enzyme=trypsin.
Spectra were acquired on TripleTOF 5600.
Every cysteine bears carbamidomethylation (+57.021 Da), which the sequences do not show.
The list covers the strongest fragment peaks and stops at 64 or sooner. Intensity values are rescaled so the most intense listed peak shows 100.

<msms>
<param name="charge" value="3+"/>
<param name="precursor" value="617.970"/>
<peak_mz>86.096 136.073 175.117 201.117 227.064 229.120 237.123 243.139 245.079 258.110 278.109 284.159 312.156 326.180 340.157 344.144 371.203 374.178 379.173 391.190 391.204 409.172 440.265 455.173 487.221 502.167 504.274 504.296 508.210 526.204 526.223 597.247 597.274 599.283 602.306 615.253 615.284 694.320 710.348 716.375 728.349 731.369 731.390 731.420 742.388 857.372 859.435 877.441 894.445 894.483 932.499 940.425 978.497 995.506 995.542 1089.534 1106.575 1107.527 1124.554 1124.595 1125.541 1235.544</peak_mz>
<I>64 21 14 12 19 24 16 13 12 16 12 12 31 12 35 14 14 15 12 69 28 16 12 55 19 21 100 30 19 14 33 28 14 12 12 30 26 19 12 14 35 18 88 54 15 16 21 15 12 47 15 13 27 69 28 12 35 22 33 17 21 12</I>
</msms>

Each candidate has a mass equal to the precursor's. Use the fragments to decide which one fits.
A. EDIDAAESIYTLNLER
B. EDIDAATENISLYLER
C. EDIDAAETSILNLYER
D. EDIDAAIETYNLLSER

(D)

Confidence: 99%
Marked peaks: y1 at 175.117; y3 at 391.190; y4 at 504.274; y6 at 731.390; y7 at 894.483; y8 at 995.506; y9 at 1124.554; b2 at 245.079; b6 at 615.253; b7 at 728.349; b8 at 857.372; b11 at 1235.544; y7-NH3 at 877.441; y8-NH3 at 978.497; y9-NH3 at 1107.527; b2-H2O at 227.064; b3-H2O at 340.157; b4-H2O at 455.173; b5-H2O at 526.223; b6-H2O at 597.247; b7-H2O at 710.348; b9-H2O at 940.425; internal-DID at 344.144; imm. L/I at 86.096; imm. Y at 136.073